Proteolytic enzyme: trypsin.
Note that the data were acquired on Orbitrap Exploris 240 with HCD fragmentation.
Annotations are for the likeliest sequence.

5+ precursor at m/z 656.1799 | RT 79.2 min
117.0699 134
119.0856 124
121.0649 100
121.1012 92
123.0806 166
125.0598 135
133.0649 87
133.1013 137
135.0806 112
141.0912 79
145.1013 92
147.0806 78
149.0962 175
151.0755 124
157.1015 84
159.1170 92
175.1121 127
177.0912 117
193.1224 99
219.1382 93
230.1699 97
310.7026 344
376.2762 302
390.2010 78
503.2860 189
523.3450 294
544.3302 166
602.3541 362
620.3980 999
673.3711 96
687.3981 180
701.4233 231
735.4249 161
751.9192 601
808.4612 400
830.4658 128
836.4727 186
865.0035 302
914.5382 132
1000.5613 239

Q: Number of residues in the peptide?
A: Residues: 24.

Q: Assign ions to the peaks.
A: 376.2762 = y1+, 523.3450 = y2+, 620.3980 = y3+, 310.7026 = y3++, 735.4249 = y4+, 836.4727 = y5+, 390.2010 = b1+, 503.2860 = b2+, 602.3541 = b3+, 701.4233 = b4+, 830.4658 = b5+, 687.3981 = b8++, 751.9192 = b9++, 808.4612 = b10++, 865.0035 = b11++, 914.5382 = b12++, 1000.5613 = b14++, 544.3302 = EGK[+229.1629] internal, 673.3711 = EEGK[+229.1629] internal, 230.1699 = whole tag

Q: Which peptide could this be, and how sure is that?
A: [+229.1629]-C[+57.0215]IVVEEGK[+229.1629]EILVGDVGATITDPFK[+229.1629]
Confidence: 0.99
Could also be: none in contention